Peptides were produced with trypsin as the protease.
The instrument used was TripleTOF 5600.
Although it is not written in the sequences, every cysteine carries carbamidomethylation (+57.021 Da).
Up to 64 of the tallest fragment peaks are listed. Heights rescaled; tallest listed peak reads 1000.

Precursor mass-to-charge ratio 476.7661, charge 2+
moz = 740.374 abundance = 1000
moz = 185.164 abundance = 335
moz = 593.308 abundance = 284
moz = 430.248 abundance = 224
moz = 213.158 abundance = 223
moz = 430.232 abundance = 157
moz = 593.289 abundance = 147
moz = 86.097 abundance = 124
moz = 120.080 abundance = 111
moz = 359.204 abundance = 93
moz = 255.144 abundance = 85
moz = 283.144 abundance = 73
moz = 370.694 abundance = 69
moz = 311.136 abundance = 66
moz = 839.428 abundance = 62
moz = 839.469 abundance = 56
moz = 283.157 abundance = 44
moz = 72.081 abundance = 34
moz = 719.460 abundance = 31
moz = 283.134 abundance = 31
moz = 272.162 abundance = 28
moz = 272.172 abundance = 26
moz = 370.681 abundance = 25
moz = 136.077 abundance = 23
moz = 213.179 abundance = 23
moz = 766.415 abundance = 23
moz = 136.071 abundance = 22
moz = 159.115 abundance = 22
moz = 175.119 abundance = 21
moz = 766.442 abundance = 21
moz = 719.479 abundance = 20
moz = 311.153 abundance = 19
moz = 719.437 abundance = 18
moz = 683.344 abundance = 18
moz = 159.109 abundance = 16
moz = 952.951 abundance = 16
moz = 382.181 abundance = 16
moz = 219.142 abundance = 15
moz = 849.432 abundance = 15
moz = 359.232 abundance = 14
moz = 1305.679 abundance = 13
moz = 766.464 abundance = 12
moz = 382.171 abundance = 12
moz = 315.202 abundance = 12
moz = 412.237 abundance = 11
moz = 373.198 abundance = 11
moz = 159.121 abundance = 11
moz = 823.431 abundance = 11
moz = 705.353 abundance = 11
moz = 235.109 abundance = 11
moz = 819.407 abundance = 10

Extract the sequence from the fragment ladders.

The neutral mass is 951.518 Da for the 2+ precursor at m/z 476.7661.

y series, reading in from the C-terminus, initial value water plus a proton (19.018):
y1 175.119: +156.101 = R
y2 272.172: +97.053 = P
y3 359.204: +87.032 = S
y4 430.248: +71.044 = A
y5 593.308: +163.060 = Y
y6 740.374: +147.066 = F
y7 839.428: +99.054 = V
Spacing between the final y ion and MH+: 113.10 = L/I

Answer: the peptide is LVFYASPR, with calculated mass 951.518 Da. The steps do not tell L from I, so the letters chosen there are not shown by the ladders.

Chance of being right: 99%
Fragment assignments:
- Imm-V, 72.08
- Imm-L/I, 86.10
- Imm-F, 120.08
- Imm-Y, 136.08
- y1+, 175.12
- a2+, 185.16
- b2+, 213.16
- int. YA, 235.11
- y2-NH3+, 255.14
- y2+, 272.17
- y3+, 359.20
- y6++, 370.69
- y4-H2O+, 412.24
- y4+, 430.25
- y5+, 593.31
- y6+, 740.37
- y7+, 839.43